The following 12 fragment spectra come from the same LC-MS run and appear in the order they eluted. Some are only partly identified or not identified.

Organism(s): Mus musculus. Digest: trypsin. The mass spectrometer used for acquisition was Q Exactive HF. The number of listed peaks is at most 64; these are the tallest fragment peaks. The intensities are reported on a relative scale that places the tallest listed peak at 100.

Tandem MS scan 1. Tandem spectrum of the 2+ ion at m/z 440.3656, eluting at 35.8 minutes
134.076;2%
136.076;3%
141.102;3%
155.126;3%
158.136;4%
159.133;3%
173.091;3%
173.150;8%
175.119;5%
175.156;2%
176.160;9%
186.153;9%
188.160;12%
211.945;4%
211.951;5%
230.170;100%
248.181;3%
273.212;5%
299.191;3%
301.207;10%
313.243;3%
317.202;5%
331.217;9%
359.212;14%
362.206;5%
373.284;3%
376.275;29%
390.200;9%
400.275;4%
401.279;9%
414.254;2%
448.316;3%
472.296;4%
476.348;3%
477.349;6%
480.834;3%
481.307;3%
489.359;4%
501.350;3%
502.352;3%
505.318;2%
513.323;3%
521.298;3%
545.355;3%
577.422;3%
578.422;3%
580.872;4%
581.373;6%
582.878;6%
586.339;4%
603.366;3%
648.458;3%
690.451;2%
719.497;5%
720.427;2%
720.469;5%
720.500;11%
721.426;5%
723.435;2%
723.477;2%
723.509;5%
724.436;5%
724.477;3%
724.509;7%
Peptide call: not identified

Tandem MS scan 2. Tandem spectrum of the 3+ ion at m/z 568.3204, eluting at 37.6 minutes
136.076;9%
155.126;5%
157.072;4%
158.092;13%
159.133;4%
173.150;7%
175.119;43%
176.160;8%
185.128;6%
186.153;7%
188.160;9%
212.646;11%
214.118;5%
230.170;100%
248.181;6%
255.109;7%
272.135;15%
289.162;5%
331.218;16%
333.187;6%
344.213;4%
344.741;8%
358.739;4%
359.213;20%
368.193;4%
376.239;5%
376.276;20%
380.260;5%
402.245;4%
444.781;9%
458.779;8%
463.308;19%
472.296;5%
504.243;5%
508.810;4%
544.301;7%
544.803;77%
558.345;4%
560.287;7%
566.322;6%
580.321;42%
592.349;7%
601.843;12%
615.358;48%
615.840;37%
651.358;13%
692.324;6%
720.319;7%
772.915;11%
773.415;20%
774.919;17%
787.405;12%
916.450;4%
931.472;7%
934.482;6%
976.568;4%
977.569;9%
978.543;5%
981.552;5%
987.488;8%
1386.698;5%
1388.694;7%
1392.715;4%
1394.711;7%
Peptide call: [+229.1629]-EK[+229.1629]AEGDAAALNR - confident
Mods: a TMT 6/10/11-plex tag on the N-terminus and a TMT 6/10/11-plex tag on K2
Share of listed intensity explained: 59%
From protein: Tropomyosin alpha-4 chain (Tpm4, Q6IRU2)
Taxon: Mus musculus
Peak labels:
158.092 → y1-NH3
175.119 → y1
185.128 → AL internal
214.118 → AAA internal
230.170 → whole tag
272.135 → y2-NH3
289.162 → y2
331.218 → a1
358.739 → b2²⁺
359.213 → b1
402.245 → y3
458.779 → b4²⁺
544.803 → b6²⁺
558.345 → K[+229.1629]AE internal
580.321 → b7²⁺
615.358 → y6
615.840 → b8²⁺
651.358 → b9²⁺
787.405 → y8
916.450 → y9
987.488 → y10

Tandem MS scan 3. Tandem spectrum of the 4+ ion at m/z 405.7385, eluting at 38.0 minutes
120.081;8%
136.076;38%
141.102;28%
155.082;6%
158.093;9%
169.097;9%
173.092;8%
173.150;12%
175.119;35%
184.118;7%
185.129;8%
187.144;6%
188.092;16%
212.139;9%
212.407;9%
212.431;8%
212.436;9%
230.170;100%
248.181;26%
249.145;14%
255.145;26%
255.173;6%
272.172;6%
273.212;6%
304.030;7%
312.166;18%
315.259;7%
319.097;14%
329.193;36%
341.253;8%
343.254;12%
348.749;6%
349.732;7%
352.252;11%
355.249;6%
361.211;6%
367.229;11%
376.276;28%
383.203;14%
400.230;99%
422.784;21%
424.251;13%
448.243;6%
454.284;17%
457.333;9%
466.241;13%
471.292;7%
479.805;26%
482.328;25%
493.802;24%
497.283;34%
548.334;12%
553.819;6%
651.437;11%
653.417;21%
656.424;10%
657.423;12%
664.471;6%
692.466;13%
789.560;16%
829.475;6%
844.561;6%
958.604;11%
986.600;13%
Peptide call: [+229.1629]-LRPLYNHPAGPR - confident
Mods: a TMT 6/10/11-plex tag on the N-terminus
Share of listed intensity explained: 57%
From protein: Mitochondrial pyruvate carrier 2 (Mpc2, Q9D023)
Taxon: Mus musculus
Peak labels:
136.076 → immonium Y
141.102 → PA-CO internal
155.082 → GP internal
158.093 → y1-NH3
169.097 → PA internal
175.119 → y1
230.170 → whole tag
249.145 → y5²⁺
255.145 → y2-NH3
272.172 → y2
312.166 → y3-NH3
315.259 → a1
329.193 → y3
343.254 → b1
355.249 → b4²⁺
383.203 → y4-NH3
400.230 → y4
482.328 → b2-NH3
493.802 → b6²⁺
497.283 → y5
553.819 → b7-NH3²⁺
692.466 → b4-NH3
958.604 → a6
986.600 → b6

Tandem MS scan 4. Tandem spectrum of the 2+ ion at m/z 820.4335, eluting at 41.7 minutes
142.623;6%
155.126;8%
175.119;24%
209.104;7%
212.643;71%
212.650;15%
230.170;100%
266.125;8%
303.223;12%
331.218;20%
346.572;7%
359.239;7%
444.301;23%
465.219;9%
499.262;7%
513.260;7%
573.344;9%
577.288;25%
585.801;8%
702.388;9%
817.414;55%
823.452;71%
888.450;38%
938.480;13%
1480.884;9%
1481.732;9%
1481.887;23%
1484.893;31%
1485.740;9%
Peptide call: [+229.1629]-TLEEDAHQQIAR - confident
Mods: a TMT 6/10/11-plex tag on the N-terminus
Share of listed intensity explained: 68%
From protein: Phenazine biosynthesis-like domain-containing protein 1 (Pbld1, Q9DCG6)
Taxon: Mus musculus
Peak labels:
175.119 → y1
209.104 → AH internal
230.170 → whole tag
266.125 → HQ internal
303.223 → a1
331.218 → b1
359.239 → y3
444.301 → b2
465.219 → AHQQ internal
513.260 → b7²⁺
573.344 → b3
577.288 → b8²⁺
702.388 → b4
817.414 → b5
823.452 → y7
888.450 → b6
938.480 → y8

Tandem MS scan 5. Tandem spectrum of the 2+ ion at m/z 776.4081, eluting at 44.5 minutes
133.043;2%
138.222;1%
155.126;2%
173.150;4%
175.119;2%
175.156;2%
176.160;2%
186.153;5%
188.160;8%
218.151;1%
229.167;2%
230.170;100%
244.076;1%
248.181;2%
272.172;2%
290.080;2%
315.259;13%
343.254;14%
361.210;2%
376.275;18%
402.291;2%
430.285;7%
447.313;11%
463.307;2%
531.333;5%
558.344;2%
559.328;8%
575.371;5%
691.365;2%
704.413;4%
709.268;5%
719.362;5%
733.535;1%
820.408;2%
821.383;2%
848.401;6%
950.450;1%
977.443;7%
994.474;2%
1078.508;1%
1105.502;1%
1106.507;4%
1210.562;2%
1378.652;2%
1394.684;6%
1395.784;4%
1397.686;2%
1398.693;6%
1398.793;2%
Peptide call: [+229.1629]-LSEC[+57.0215]EEQAK[+229.1629] - confident
Mods: a TMT 6/10/11-plex tag on the N-terminus, carbamidomethylation on C4 and a TMT 6/10/11-plex tag on K9
Share of listed intensity explained: 73%
From protein: Staphylococcal nuclease domain-containing protein 1 (Snd1, Q78PY7)
Taxon: Mus musculus
Peak labels:
133.043 → immonium C(cam)
230.170 → whole tag
315.259 → a1
343.254 → b1
376.275 → y1
402.291 → a2
430.285 → b2
447.313 → y2
531.333 → a3
558.344 → y3-NH3
559.328 → b3
575.371 → y3
691.365 → a4
704.413 → y4
719.362 → b4
820.408 → a5
848.401 → b5
977.443 → b6
1105.502 → b7

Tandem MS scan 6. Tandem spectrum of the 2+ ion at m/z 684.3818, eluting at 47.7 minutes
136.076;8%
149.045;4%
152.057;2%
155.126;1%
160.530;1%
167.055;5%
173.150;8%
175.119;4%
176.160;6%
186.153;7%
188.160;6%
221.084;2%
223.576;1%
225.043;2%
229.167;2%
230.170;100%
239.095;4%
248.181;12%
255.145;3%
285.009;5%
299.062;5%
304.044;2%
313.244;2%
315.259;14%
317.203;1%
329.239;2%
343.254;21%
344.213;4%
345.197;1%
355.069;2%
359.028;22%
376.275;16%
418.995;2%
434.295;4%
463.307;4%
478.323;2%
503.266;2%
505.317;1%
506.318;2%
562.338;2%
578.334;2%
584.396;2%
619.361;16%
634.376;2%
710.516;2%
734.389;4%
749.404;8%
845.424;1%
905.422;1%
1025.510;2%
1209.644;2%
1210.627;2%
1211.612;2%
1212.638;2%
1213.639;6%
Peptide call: [+229.1629]-LYQDGGEK[+229.1629] - confident
Mods: a TMT 6/10/11-plex tag on the N-terminus and a TMT 6/10/11-plex tag on K8
Share of listed intensity explained: 57%
From protein: Oxidoreductase-like domain-containing protein 1 (Oxld1, Q9CR10)
Taxon: Mus musculus
Peak labels:
136.076 → immonium Y
230.170 → whole tag
315.259 → a1
343.254 → b1
376.275 → y1
478.323 → a2
505.317 → y2
506.318 → b2
562.338 → y3
619.361 → y4
634.376 → b3
734.389 → y5
749.404 → b4
1025.510 → y7

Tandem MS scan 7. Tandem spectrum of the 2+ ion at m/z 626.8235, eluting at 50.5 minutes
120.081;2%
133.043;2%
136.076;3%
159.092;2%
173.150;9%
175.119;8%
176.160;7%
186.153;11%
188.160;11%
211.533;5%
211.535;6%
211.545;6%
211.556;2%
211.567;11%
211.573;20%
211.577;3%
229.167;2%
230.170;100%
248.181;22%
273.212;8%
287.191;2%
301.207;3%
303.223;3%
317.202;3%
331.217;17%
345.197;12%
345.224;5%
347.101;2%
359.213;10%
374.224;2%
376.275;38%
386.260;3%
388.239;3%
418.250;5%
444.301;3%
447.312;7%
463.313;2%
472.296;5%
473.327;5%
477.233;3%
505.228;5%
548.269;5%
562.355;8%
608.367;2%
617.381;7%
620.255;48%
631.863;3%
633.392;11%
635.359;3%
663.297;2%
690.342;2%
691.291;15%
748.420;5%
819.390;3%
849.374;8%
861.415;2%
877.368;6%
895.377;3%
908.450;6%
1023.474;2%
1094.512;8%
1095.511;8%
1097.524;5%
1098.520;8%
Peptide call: [+229.1629]-DC[+57.0215]AM[+15.9949]GPK[+229.1629] - doubtful
Peak labels:
133.043 → immonium C(cam)
230.170 → whole tag
317.202 → a1
345.197 → b1
376.275 → y1
473.327 → y2
477.233 → a2
505.228 → b2
548.269 → a3
748.420 → y5
849.374 → a6
877.368 → b6
908.450 → y6

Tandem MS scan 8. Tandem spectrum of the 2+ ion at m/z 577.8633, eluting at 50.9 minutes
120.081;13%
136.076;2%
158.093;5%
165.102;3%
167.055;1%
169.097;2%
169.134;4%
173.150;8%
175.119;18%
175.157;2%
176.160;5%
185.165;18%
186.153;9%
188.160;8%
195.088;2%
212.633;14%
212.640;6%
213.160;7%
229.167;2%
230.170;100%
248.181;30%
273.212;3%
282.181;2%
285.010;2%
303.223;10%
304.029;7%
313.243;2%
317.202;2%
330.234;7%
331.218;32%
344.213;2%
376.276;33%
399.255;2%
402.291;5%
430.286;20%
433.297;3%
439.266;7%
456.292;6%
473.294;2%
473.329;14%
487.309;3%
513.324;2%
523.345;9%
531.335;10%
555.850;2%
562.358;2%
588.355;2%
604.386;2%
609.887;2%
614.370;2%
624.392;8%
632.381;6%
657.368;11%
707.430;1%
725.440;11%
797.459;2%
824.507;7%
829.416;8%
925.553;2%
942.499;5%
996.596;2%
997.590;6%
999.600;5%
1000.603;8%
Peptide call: [+229.1629]-SLPSPLRR - leaning
Peak labels:
158.093 → y1-NH3
175.119 → y1
230.170 → whole tag
317.202 → b1
331.218 → y2
402.291 → a2
430.286 → b2
523.345 → y4-H2O
614.370 → b4
707.430 → y6-H2O
725.440 → y6
824.507 → b6

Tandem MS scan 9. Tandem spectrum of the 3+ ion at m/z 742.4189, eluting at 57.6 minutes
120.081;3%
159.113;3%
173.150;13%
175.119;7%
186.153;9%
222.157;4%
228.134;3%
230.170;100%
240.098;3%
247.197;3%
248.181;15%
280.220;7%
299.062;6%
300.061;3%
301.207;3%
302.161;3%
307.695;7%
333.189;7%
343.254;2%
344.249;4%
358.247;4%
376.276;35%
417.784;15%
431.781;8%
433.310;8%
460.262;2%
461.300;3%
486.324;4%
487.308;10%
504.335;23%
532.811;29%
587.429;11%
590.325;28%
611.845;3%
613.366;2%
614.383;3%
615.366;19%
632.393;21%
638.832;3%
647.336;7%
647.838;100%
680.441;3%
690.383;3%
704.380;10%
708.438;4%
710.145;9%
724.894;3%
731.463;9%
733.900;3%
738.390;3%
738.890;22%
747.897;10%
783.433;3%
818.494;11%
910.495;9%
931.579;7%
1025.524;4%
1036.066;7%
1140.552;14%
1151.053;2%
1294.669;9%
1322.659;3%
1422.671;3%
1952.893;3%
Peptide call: [+229.1629]-K[+229.1629]QFSDDDLSVQQK[+229.1629] - confident
Mods: a TMT 6/10/11-plex tag on the N-terminus, a TMT 6/10/11-plex tag on K1 and a TMT 6/10/11-plex tag on K13
Share of listed intensity explained: 69%
Peak labels:
120.081 → immonium F
228.134 → VQ internal
230.170 → whole tag
358.247 → b2²⁺
376.276 → y1
431.781 → b3²⁺
486.324 → y2-H2O
487.308 → y2-NH3
504.335 → y2
532.811 → b5²⁺
587.429 → b1
590.325 → b6²⁺
614.383 → y3-H2O
615.366 → y3-NH3
632.393 → y3
638.832 → y9²⁺
647.838 → b7²⁺
704.380 → b8²⁺
731.463 → y4
738.890 → b9-H2O²⁺
747.897 → b9²⁺
818.494 → y5
931.579 → y6
1294.669 → b7

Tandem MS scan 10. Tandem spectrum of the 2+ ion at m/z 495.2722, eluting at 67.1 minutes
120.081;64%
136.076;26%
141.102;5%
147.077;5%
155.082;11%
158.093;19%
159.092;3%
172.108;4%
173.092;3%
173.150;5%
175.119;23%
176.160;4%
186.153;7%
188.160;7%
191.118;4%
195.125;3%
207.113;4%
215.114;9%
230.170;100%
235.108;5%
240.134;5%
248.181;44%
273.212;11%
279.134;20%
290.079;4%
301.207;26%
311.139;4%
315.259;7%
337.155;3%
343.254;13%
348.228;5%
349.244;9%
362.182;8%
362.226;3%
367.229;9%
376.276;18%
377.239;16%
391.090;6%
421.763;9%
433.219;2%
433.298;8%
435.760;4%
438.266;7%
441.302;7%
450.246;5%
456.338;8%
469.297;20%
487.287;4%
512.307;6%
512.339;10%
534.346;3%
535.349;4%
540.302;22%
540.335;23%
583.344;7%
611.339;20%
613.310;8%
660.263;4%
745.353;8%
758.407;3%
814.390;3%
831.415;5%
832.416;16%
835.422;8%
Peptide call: no peptide assigned

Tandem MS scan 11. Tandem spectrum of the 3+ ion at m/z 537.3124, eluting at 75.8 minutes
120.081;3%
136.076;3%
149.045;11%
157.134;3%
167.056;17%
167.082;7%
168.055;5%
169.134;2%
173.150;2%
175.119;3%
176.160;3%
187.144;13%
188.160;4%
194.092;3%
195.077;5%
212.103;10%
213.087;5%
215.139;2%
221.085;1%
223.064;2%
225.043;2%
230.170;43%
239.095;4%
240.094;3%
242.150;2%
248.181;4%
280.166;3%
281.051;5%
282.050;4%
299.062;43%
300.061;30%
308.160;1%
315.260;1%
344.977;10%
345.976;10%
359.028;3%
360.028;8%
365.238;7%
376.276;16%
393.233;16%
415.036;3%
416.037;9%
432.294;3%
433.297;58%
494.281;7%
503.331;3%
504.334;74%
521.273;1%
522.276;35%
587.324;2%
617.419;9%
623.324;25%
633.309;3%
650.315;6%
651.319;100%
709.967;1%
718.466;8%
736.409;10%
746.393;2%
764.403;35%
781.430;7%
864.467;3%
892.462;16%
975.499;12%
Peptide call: [+229.1629]-YEELQTLAGK[+229.1629] - confident
Mods: a TMT 6/10/11-plex tag on the N-terminus and a TMT 6/10/11-plex tag on K10
Share of listed intensity explained: 66%
From protein: Keratin, type II cytoskeletal 8 (Krt8, P11679)
Taxon: Mus musculus
Peak labels:
136.076 → immonium Y
187.144 → TL-CO internal
215.139 → TL internal
230.170 → whole tag
242.150 → LQ internal
365.238 → a1
376.276 → y1
393.233 → b1
433.297 → y2
494.281 → a2
504.334 → y3
522.276 → b2
617.419 → y4
623.324 → a3
633.309 → b3-H2O
651.319 → b3
718.466 → y5
736.409 → a4
746.393 → b4-H2O
764.403 → b4
864.467 → a5
892.462 → b5
975.499 → b6-H2O

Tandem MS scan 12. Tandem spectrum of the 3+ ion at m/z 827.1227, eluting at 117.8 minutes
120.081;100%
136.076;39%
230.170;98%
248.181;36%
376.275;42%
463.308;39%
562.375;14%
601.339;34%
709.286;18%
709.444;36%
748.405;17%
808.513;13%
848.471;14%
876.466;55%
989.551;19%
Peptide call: [+229.1629]-EELFQLFSYGEVVFVSK[+229.1629] - confident
Mods: a TMT 6/10/11-plex tag on the N-terminus and a TMT 6/10/11-plex tag on K17
Share of listed intensity explained: 91%
From protein: Ketohexokinase (Khk, P97328)
Taxon: Mus musculus
Peak labels:
120.081 → immonium F
136.076 → immonium Y
230.170 → whole tag
376.275 → y1
463.308 → y2
562.375 → y3
601.339 → b3
709.444 → y4
748.405 → b4
808.513 → y5
848.471 → a5
876.466 → b5
989.551 → b6